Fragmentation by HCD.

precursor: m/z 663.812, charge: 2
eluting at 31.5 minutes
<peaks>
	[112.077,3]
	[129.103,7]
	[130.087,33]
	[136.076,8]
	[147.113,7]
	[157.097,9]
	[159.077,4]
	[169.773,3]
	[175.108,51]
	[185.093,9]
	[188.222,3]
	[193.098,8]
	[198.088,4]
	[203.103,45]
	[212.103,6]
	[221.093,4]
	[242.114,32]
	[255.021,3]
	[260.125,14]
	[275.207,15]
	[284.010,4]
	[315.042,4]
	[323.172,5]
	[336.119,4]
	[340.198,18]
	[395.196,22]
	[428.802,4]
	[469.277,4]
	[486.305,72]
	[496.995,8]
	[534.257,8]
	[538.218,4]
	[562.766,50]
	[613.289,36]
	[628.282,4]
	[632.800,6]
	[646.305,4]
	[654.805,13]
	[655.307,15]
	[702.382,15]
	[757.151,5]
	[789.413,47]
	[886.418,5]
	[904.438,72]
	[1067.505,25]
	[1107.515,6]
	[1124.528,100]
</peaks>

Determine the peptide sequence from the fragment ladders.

Given a precursor m/z of 663.812 and a charge of 2+, the neutral mass equals 1325.609 Da.

y series from the C-terminal end, starting value H2O + H+ (19.018):
y1 147.113: +128.095 = K
y2 275.207: +128.094 = K
y4 486.305: +211.098 = perhaps N + P (order unknown)
y6 702.382: +216.077 = perhaps D + T, or E + S (order unknown)
y7 789.413: +87.031 = S
y8 904.438: +115.025 = D
y9 1067.505: +163.067 = Y
y10 1124.528: +57.023 = G
Intact peptide (MH+) less the final y ion: 202.09 = perhaps A + M, or T + T (order unknown)

b series, reading in from the N-terminus, initial value a proton (1.007):
b2 203.103: +202.096 = perhaps A + M, or T + T (order unknown)
b3 260.125: +57.022 = G
b5 538.218: +278.093 = perhaps D + Y, or F + M, or M + M(+15.99) (order unknown)

Combined: (202.096 Da)GYDS(216.077 Da)(211.098 Da)KK. These steps give only the mass of each gap.

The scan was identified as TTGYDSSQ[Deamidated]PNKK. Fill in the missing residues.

TT weighs 202.095, for the gap of 202.096.
SQ[Deamidated] weighs 216.075, for the gap of 216.077.
PN weighs 211.096, for the gap of 211.098.
Total: 1325.610 Da calculated, 1325.609 Da from the precursor.

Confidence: 98%
Ions assigned: 147.113 = y1 | 275.207 = y2 | 486.305 = y4 | 702.382 = y6 | 789.413 = y7 | 904.438 = y8 | 1067.505 = y9 | 534.257 = y9^2 | 1124.528 = y10 | 562.766 = y10^2 | 613.289 = y11^2 | 203.103 = b2 | 260.125 = b3 | 538.218 = b5 | 129.103 = y1-H2O | 130.087 = y1-NH3 | 469.277 = y4-NH3 | 185.093 = b2-H2O | 242.114 = b3-H2O | 175.108 = a2 | 654.805 = p-H2O^2 | 655.307 = p-NH3^2 | 159.077 = internal TG | 193.098 = internal GY-CO | 212.103 = internal PN | 221.093 = internal GY | 336.119 = internal GYD | 340.198 = internal PNK | 136.076 = Y immonium